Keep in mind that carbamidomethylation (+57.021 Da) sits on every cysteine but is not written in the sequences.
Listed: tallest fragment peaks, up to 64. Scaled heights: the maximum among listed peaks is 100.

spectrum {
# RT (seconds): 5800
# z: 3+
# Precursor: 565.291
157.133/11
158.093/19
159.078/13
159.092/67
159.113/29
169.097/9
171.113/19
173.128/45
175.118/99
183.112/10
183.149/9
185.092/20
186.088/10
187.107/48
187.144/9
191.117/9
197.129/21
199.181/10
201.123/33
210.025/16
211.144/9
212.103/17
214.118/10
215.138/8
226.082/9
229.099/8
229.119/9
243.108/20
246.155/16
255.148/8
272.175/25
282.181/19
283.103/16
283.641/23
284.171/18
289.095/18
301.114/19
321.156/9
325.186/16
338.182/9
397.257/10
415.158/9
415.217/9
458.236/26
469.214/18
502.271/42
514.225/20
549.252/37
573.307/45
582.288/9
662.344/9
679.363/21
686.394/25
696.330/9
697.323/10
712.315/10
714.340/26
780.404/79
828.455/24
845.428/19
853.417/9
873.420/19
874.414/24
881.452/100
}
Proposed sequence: VSIDGQNVTTLPMYR (0.99)
Mods: none
Chemical formula: C73H120N20O24S
Intensity explained: 56%
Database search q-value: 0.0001
Taxon: Ruegeria pomeroyi
Peaks accounted for:
158.093  y1-17
159.113  a2
169.097  b2-18
173.128  internal SI-28
175.118  y1
183.112  internal SI-18
183.149  internal LP-28
186.088  internal GQ
187.107  b2
187.144  internal TL-28
197.129  internal TL-18
201.123  internal SI
211.144  internal LP
214.118  internal NV
215.138  internal TL
229.099  internal PM
229.119  internal ID
243.108  internal QN
282.181  b3-18
283.641  y4^2+
301.114  internal DGQ
321.156  y2-17
338.182  y2
415.158  internal DGQN
415.217  b4
549.252  y4-17
582.288  b6-18
679.363  y5
696.330  b7-18
714.340  b7
780.404  y6
881.452  y7

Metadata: The study's record names Alteromonas macleodii and Ruegeria pomeroyi DSS-3. Recorded for this sample: strain: DSS-3; material: cells; medium: acetate. Enzyme: trypsin. Run on Orbitrap Fusion.